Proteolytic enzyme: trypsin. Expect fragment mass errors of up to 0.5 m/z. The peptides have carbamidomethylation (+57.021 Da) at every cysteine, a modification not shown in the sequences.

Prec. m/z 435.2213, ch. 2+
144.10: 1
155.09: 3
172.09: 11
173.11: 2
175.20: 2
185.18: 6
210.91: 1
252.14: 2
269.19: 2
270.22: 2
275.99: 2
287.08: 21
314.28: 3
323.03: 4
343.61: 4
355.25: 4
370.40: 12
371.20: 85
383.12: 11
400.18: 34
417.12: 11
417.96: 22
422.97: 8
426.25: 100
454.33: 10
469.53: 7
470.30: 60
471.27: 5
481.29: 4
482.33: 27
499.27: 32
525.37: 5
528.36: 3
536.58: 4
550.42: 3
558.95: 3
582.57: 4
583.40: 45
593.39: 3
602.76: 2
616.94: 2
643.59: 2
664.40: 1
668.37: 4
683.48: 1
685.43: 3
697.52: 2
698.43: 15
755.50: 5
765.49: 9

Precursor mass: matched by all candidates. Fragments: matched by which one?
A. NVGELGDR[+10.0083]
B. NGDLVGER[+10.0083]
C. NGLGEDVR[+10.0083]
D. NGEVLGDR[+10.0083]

B
Matched ions (b and y): 5 for A, 12 for B, 7 for C and 7 for D.

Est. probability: 99%
Peak annotations: 426.25 is parent-H2O²⁺, 371.20 is y3, 470.30 is y4, 583.40 is y5, 400.18 is b4, 499.27 is b5, 482.33 is b5-NH3, 287.08 is b3, 698.43 is y6, 172.09 is b2, 383.12 is b4-NH3, 185.18 is y1, 755.50 is y7, 481.29 is b5-H2O, 668.37 is b7-NH3, 528.36 is a6, 314.28 is y2, 685.43 is b7, 155.09 is b2-NH3, 270.22 is b3-NH3, 144.10 is a2